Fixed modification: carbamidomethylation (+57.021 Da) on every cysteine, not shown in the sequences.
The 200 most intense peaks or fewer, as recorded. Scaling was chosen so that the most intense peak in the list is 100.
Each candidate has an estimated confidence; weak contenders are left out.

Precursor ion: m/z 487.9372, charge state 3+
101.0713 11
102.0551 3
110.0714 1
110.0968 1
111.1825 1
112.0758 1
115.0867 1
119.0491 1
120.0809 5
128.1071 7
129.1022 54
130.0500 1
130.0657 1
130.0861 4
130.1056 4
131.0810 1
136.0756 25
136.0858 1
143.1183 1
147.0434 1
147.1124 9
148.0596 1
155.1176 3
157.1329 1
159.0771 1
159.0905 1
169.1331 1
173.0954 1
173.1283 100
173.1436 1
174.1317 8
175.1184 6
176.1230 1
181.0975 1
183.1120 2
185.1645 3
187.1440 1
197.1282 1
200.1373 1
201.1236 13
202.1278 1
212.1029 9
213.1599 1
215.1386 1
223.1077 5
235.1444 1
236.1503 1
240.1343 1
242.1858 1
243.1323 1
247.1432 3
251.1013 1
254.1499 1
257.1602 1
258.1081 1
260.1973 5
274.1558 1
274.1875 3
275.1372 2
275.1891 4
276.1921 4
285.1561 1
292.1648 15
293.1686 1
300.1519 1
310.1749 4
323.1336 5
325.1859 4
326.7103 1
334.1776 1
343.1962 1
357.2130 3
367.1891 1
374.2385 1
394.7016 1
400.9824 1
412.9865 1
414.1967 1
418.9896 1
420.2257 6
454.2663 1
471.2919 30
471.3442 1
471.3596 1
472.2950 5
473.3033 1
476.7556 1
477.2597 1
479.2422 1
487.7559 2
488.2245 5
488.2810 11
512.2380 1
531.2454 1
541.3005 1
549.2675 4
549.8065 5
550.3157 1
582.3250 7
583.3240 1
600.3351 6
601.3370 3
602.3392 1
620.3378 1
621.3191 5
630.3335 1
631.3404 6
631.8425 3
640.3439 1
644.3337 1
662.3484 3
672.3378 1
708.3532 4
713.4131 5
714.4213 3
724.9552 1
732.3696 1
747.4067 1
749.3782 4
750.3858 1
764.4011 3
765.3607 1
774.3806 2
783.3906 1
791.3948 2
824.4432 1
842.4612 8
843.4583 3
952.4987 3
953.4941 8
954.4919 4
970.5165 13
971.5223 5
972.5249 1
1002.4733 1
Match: TVYKQEIEPNLK
Estimated probability: 99%
Runners-up: none in contention
Chemical formula: C66H108N16O21
Calculated monoisotopic mass: 1460.7875 Da
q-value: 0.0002
Measured neutral mass: 1460.790 Da
Order not shown by the fragments: T1-V2
Marked peaks: Imm-Q (101.0713), Imm-E (102.0551), y1-H2O (129.1022), y1-NH3 (130.0861), Imm-Y (136.0756), y1 (147.1124), a2 (173.1283), a2 M+1 (174.1317), b2-H2O (183.1120), b2 (201.1236), b2 M+1 (202.1278), internal-PN (212.1029), internal-EI-CO (215.1386), y4^2+ (236.1503), y2-H2O (242.1858), internal-EI (243.1323), internal-KQ (257.1602), internal-QE (258.1081), y2 (260.1973), internal-YK (292.1648), internal-YK M+1 (293.1686), internal-PNL (325.1859), y6^2+ (357.2130), y3 (374.2385), internal-YKQ (420.2257), y4-NH3 (454.2663), y4 (471.2919), y4 M+1 (472.2950), y8-H2O^2+ (476.7556), y8-H2O^2+ M+1 (477.2597), y9-NH3^2+ (541.3005), internal-YKQE (549.2675), y9^2+ (549.8065), y5-H2O (582.3250), y5-H2O M+1 (583.3240), y5 (600.3351), y5 M+1 (601.3370), y5 M+2 (602.3392), b5 (620.3378), y10^2+ (631.3404), y10^2+ M+1 (631.8425), y6 (713.4131), y6 M+1 (714.4213), b6 (749.3782), b6 M+1 (750.3858), y7-H2O (824.4432), y7 (842.4612), y7 M+1 (843.4583), y8-H2O (952.4987), y8-NH3 (953.4941), y8-NH3 M+1 (954.4919), y8 (970.5165), y8 M+1 (971.5223), y8 M+2 (972.5249)

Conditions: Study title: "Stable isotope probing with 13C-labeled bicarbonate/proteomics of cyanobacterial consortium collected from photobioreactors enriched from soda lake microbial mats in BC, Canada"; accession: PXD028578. The sample was taken from Phormidium sp. OSCR. Recorded for this sample: material: cell pellet; treatment: 13C-bicarbonate (2% 13C); setting: stirred photobioreactor, 16:8 h light:dark. Proteins were proteolysed with trypsin. Fragmentation was carried out by HCD, with Q Exactive as the instrument.